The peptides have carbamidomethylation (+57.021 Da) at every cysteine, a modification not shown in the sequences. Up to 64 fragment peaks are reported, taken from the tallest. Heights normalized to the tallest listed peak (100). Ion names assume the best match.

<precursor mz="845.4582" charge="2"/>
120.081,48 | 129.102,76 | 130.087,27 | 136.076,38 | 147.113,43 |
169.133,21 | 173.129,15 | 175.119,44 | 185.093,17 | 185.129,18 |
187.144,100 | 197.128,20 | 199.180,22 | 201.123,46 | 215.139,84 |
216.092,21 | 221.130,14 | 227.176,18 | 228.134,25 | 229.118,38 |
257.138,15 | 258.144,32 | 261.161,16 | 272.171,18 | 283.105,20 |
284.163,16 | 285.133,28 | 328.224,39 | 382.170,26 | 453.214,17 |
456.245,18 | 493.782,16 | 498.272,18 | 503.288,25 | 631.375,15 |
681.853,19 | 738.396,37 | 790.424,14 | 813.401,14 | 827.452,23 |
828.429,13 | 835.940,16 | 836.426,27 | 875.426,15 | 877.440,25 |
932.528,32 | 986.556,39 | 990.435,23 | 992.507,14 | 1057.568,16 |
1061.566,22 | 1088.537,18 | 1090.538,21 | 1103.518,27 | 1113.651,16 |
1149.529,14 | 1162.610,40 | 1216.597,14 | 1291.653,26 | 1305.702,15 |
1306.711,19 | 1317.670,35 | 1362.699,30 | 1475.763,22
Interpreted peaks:
y1-H2O 129.102
y1-NH3 130.087
y1 147.113
a2 187.144
b2-H2O 197.128
b2 215.139
y2-NH3 258.144
b3 328.224
y4 503.288
y5 631.375
y12++ 681.853
y13++ 738.396
y8 932.528
y9 1061.566
y10 1162.610
y11 1291.653
y12 1362.699
y13 1475.763
Likeliest peptide: TILAETEGMLKDLQK [99%]
Molecular formula: C73H128N18O25S | Cleavages seen: 9 of 14 | Source protein: Ribosome-binding protein 1 (Rrbp1, Q99PL5) | Residues: 1332-1346 | Taxon: Mus musculus | Residues whose order the peaks leave open: T1-I2, G8-L10, D12-Q14

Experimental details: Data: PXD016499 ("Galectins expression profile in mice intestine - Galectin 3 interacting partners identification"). Sample species: Mus musculus. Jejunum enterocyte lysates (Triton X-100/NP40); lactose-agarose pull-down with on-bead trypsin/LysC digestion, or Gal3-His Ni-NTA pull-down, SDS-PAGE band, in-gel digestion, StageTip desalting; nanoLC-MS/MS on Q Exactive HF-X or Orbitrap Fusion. The sample: strain: C57BL/6; material: jejunum enterocytes. The peptides come from proteins digested with trypsin. Peptides were fragmented with HCD.